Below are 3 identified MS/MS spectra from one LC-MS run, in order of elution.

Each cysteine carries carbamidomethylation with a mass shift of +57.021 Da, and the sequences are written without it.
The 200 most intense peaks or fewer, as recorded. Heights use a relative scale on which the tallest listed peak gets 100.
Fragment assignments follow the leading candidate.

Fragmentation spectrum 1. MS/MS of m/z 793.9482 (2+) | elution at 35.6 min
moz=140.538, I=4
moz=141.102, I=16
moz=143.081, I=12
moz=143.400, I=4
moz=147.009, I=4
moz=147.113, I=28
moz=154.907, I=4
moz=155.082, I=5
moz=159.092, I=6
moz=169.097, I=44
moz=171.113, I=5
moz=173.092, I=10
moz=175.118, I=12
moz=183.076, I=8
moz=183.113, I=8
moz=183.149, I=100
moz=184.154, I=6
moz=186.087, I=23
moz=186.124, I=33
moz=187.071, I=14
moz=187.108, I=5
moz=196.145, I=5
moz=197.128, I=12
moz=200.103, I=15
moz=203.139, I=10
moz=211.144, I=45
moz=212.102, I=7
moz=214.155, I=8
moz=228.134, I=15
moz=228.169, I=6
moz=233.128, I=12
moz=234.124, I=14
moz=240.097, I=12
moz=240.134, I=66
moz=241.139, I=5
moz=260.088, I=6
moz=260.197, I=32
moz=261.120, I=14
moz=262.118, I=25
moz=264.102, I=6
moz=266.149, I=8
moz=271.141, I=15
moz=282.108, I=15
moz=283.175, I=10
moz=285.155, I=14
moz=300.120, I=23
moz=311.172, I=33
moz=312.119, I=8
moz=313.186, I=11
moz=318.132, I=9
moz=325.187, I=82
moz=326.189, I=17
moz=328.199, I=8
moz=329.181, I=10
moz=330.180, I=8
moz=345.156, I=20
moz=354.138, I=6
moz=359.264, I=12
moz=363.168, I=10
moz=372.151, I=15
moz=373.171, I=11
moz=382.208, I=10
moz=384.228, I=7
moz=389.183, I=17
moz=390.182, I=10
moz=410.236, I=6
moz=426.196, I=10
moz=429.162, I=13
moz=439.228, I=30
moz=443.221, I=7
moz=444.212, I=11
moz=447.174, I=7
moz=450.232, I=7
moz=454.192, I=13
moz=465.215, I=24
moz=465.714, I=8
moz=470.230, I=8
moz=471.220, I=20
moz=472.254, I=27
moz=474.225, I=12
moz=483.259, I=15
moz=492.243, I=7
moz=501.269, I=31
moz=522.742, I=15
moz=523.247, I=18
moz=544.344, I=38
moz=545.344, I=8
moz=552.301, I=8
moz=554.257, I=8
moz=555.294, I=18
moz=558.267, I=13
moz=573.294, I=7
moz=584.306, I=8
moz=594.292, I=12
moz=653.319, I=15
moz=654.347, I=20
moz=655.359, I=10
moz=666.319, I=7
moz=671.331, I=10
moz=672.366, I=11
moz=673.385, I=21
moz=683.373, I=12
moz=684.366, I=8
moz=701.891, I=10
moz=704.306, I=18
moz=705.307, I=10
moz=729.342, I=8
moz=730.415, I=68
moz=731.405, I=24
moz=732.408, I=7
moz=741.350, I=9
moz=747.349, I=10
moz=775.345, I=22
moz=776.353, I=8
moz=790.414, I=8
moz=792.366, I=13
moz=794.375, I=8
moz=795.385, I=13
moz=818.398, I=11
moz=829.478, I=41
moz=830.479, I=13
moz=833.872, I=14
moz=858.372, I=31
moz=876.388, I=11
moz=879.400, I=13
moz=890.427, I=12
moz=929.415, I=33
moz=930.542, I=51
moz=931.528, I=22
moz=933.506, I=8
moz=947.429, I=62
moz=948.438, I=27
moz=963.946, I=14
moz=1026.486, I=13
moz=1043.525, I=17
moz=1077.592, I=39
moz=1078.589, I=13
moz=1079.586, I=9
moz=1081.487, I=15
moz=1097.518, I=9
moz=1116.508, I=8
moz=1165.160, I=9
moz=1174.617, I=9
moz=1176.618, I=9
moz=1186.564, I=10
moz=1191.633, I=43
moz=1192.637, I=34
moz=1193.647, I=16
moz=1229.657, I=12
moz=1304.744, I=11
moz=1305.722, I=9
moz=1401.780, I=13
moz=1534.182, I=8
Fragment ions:
147.113 y1
169.097 b2-NH3
186.124 b2
260.197 y2
266.149 b3-NH3
283.175 b3
285.155 internal GQV
325.187 internal PLN
326.189 internal PLN 13C
345.156 internal NFT-H2O
359.264 y3
363.168 internal NFT
372.151 internal GEGQ
472.254 internal PLNF
544.344 y5
545.344 y5 13C
655.359 b13-H2O 2+
672.366 internal PLNFTV
673.385 y6
730.415 y7
829.478 y8
830.479 y8 13C
1077.592 y10
1078.589 y10 13C
1079.586 y10 13C2
1174.617 y11-NH3
1191.633 y11
1192.637 y11 13C
1193.647 y11 13C2
1401.780 y13
Interpretation: GKPLNFTVGEGQVIK
Reliability: confident, 99%
Chemical formula: C72H119N19O21; Explained intensity: 30%; Bonds covered: 11 of 14; Neutral mass: 1585.882 Da; Residues whose order the peaks leave open: G1-K2, F6-T7, G11-Q12

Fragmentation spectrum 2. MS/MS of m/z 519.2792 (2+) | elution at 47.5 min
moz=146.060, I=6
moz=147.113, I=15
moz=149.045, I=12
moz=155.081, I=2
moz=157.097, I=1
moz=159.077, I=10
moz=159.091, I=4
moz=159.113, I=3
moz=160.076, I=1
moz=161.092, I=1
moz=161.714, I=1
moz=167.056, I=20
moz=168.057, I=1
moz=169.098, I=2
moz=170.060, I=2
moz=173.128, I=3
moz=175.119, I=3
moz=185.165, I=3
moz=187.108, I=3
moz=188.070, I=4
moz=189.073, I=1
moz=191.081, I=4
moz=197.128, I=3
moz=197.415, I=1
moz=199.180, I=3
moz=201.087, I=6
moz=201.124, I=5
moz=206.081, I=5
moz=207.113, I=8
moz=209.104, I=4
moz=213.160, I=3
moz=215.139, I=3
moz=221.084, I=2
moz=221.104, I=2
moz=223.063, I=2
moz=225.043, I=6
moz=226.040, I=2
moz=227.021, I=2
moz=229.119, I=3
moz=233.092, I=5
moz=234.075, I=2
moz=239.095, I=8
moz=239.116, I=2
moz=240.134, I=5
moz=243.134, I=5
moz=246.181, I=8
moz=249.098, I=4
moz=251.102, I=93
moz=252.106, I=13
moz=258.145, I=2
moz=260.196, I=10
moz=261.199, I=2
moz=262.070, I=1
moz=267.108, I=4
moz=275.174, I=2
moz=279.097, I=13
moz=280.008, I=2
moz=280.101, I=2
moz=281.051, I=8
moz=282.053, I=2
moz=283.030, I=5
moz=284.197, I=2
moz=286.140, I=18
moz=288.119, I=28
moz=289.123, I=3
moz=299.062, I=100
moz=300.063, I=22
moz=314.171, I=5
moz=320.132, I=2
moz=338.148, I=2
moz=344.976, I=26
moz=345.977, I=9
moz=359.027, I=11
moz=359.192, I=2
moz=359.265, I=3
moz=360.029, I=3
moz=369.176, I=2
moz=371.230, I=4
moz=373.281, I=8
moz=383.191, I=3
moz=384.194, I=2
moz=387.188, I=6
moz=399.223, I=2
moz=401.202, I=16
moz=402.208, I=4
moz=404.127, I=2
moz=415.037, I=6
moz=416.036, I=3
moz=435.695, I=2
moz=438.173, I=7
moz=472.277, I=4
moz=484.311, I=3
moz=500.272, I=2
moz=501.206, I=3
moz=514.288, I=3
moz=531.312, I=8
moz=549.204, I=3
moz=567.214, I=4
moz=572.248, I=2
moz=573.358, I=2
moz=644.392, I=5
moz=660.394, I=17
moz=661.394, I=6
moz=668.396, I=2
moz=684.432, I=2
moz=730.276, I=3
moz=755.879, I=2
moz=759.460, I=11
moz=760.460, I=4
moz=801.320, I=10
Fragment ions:
147.113 y1
240.134 internal VSA-H2O
251.102 a2
252.106 a2 13C
258.145 internal VSA
260.196 y2
261.199 y2 13C
279.097 b2
280.101 b2 13C
288.119 internal SAE
289.123 internal SAE 13C
314.171 internal AEL
371.230 y7-H2O 2+
373.281 y3
387.188 internal VSAE
401.202 internal SAEL
402.208 internal SAEL 13C
484.311 y4-H2O
573.358 y5
660.394 y6
661.394 y6 13C
759.460 y7
760.460 y7 13C
Interpretation: DYVSAELLK
Reliability: confident, 99%
Chemical formula: C47H76N10O16; Explained intensity: 36%; Bonds covered: 6 of 8; Neutral mass: 1036.544 Da; Residues whose order the peaks leave open: D1-Y2, A5-E6
Probably mixed in: AYEHANDLLGDIVK (3+), giving y2 246.181, y3 359.265, b4 501.206, y5 531.312, b5 572.248, y6 644.392, b7 801.320

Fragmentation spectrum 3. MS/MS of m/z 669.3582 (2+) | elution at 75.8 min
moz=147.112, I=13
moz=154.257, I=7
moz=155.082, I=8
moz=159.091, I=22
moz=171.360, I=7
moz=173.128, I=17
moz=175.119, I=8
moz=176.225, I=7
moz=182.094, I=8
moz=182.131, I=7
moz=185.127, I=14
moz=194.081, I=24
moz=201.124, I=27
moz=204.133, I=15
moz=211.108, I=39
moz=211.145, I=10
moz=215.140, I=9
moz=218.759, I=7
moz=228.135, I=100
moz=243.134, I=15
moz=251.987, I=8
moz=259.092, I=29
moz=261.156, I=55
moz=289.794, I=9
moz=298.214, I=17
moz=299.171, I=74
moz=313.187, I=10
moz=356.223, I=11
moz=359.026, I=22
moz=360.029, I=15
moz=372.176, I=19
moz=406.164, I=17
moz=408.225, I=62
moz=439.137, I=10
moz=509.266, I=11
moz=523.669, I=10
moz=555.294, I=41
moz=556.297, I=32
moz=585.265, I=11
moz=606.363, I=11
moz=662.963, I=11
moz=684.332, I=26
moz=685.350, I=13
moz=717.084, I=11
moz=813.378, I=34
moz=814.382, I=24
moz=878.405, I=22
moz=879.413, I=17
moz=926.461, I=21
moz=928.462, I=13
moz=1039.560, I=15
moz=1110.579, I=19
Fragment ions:
147.112 y1
185.127 internal AL
204.133 y2
211.108 b2-NH3
215.140 internal IE-CO
228.135 b2
243.134 internal IE
259.092 internal EE
261.156 y3
298.214 internal ALI
299.171 b3
313.187 internal QAL
372.176 internal IEE
406.164 internal EEF
408.225 y4
555.294 y5
684.332 y6
813.378 y7
814.382 y7 13C
926.461 y8
1110.579 y10
Interpretation: VQALIEEFFGGK
Reliability: confident, 99%
Chemical formula: C63H96N14O18; Explained intensity: 61%; Bonds covered: 10 of 11; Neutral mass: 1336.702 Da; Residues whose order the peaks leave open: V1-Q2

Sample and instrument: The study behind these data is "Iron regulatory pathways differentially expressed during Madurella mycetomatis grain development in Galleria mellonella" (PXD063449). Taxonomy: Madurella mycetomatis. The sample: strain: MM55; material: mycelia; treatment: iron limitation; time: 7 days; medium: iron-deplete yeast nitrogen base with glucose and glutamine, pH 6.5; extract: SDS lysate, FASP tryptic digest. Enzyme used for proteolysis: trypsin. These are HCD spectra acquired on Q Exactive.